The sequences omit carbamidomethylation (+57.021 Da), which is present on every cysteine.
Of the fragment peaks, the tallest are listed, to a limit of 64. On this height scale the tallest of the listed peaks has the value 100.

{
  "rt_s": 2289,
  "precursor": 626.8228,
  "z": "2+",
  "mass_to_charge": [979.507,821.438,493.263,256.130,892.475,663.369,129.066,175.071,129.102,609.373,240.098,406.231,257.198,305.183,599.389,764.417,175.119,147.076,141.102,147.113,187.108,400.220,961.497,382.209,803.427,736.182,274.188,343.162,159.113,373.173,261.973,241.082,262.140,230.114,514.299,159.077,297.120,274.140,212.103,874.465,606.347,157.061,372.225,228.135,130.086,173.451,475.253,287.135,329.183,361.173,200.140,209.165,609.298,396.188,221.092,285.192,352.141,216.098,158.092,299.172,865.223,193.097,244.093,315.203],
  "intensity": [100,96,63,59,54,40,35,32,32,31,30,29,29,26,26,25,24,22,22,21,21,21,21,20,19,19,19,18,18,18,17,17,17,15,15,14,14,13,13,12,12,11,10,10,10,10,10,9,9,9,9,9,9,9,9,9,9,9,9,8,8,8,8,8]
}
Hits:
  SSVSAGTGISTGTK (99%)
PTMs: none
Calculated mass: 1251.6307 Da
Error: +0.3 ppm
Explained intensity: 65%
Protein: Lipoprotein (HMPREF0397_0608, D5RBM3)
Organism: Fusobacterium nucleatum
Precursor neutral mass: 1251.631 Da
Order taken from the database: G12-T13
Peak labels:
ion	m/z
int(AG)	129.07
y1-H2O	129.10
y1-NH3	130.09
a2	147.08
y1	147.11
b2-H2O	157.06
int(SA)	159.08
int(SV-CO)	159.11
b2	175.07
int(SV)	187.11
int(AGT-H2O)	212.10
int(SAG)	216.10
int(AGT)	230.11
b3-H2O	256.13
b3	274.14
int(AGTG)	287.14
y3	305.18
int(GTGI)	329.18
b4-H2O	343.16
b4	361.17
y4	406.23
y5-H2O	475.25
y5	493.26
y6	606.35
y7	663.37
y8	764.42
y9-H2O	803.43
y9	821.44
y10-H2O	874.47
y10	892.48
y11-H2O	961.50
y11	979.51

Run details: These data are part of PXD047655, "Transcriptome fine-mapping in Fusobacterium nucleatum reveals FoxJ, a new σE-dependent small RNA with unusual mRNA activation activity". The sample was obtained from Fusobacterium nucleatum subsp. nucleatum ATCC 23726. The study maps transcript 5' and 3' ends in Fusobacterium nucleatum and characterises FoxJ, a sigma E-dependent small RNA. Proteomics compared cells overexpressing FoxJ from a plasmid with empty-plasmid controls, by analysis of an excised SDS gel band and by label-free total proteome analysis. The sample: strain: ATCC 23726; material: cells; genome: NZ_CP028109.1. Protease used: trypsin. The spectra come from Orbitrap Fusion, and fragmentation was by HCD.